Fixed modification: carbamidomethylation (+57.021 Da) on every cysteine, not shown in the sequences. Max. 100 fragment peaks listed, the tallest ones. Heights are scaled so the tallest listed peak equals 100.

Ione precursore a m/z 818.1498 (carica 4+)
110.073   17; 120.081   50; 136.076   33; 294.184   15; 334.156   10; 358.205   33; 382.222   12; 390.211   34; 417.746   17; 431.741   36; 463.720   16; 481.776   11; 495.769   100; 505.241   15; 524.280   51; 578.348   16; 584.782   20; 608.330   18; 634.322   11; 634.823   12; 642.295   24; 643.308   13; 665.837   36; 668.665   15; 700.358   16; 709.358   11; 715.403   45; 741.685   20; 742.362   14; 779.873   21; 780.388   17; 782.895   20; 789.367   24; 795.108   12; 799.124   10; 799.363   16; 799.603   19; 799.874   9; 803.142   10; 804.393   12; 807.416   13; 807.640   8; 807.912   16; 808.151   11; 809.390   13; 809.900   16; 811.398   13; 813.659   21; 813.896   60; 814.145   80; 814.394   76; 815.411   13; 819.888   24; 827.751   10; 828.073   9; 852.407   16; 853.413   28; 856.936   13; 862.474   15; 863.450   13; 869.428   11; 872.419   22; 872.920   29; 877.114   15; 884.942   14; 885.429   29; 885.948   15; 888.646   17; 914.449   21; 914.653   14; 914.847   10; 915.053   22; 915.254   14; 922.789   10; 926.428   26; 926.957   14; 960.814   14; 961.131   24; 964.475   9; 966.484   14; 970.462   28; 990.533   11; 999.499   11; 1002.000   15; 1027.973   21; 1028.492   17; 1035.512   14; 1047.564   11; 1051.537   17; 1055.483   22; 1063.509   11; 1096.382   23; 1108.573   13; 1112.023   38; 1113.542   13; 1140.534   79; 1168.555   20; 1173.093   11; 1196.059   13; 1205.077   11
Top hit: PQRPVHFQGPADSFFGYAVLEHFHDNTR (confidence 99%)
PTMs: none; Monoisotopic mass: 3268.5591 Da; Precursor error: +3.4 ppm; Explained intensity: 66%; Backbone bonds with an ion: 22 of 27; Protein: Integrin alpha-9 (ITGA9, Q13797); Location: 34-61; Taxon: Homo sapiens; Measured neutral mass: 3268.570 Da
Fragment assignments: 110.07 = immonium H; 120.08 = immonium F; 136.08 = immonium Y; 358.21 = b6++; 382.22 = b3; 390.21 = y3; 431.74 = b7++; 463.72 = y7++; 495.77 = b8++; 505.24 = y4; 524.28 = b9++; 578.35 = b5; 584.78 = y9++; 608.33 = b11++; 634.32 = y10++; 634.82 = y10++ isotope; 642.30 = y5; 665.84 = b12++; 700.36 = b13-H2O++; 709.36 = b13++; 715.40 = b6; 741.69 = y19+++; 742.36 = y12-H2O++; 779.87 = y13++; 782.90 = b14++; 789.37 = y6; 813.66 = precursor-H2O++++; 813.90 = precursor-NH3++++; 814.15 = precursor-NH3++++ isotope; 814.39 = precursor-NH3++++ 2nd isotope; 827.75 = b22+++; 852.41 = y22+++; 853.41 = y14++; 862.47 = b7; 884.94 = b16++; 926.43 = y7; 926.96 = y15++; 960.81 = b25+++; 966.48 = b17++; 970.46 = y16++; 990.53 = b8; 1002.00 = b18++; 1027.97 = y17++; 1047.56 = b9; 1051.54 = b19++; 1055.48 = y8; 1063.51 = y18++; 1112.02 = y19++; 1140.53 = y20++; 1168.56 = y9; 1196.06 = y21-NH3++

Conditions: Material from Homo sapiens was analysed. Tandem mass spectra were obtained by HCD.